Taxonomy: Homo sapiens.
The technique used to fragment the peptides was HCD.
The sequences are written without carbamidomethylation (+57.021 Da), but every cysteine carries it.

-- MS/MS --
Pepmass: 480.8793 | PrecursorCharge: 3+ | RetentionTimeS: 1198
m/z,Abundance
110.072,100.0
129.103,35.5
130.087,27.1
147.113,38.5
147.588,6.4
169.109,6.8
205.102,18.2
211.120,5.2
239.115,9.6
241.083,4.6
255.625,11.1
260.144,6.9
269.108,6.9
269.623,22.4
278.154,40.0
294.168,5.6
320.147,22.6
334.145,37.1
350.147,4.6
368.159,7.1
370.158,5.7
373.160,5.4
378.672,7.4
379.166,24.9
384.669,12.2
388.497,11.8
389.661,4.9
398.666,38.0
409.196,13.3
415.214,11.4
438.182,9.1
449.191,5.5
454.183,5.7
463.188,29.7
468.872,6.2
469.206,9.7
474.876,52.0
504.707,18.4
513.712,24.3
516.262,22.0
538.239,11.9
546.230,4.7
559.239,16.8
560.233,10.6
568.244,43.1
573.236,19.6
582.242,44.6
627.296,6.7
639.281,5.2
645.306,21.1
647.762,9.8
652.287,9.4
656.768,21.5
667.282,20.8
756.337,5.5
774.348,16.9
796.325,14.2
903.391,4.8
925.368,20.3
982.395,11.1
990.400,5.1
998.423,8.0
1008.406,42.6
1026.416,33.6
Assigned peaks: {"147.113": "y1+ +K", "278.154": "y2+ +M", "415.214": "y3+ +H", "516.262": "y4+ +T", "645.306": "y5+ +E", "774.348": "y6+ +E", "903.391": "y7+ +E", "652.287": "y10++ +RDE", "294.168": "b2+ +HR", "147.588": "b2++", "409.196": "b3+ +D", "205.102": "b3++", "538.239": "b4+ +E", "269.623": "b4++", "667.282": "b5+ +E", "334.145": "b5++", "796.325": "b6+ +E", "398.666": "b6++", "925.368": "b7+ +E", "463.188": "b7++", "1026.416": "b8+ +T", "513.712": "b8++", "582.242": "b9++ +H", "647.762": "b10++ +M", "129.103": "y1-H2O+", "130.087": "y1-NH3+", "260.144": "y2-H2O+", "627.296": "y5-H2O+", "756.337": "y6-H2O+", "378.672": "y6-H2O++", "379.166": "y6-NH3++", "389.661": "b6-H2O++", "454.183": "b7-H2O++", "1008.406": "b8-H2O+", "504.707": "b8-H2O++", "573.236": "b9-H2O++", "998.423": "a8+", "474.876": "prec-H2O+++", "211.120": "internal TH-CO", "239.115": "internal TH", "269.108": "internal HM", "350.147": "internal ETH-H2O", "368.159": "internal ETH", "370.158": "internal THM", "110.072": "imm(H)"}
Proposed peptide: HRDEEEETHMK (prob. 99%)
PTMs: none
Formula: C57H89N19O23S
Monoisotopic mass: 1439.6099 Da
Mass error: +4.2 ppm
Backbone bonds with an ion: 10 of 10
Protein: Drebrin (DBN1, Q16643)
Species: Homo sapiens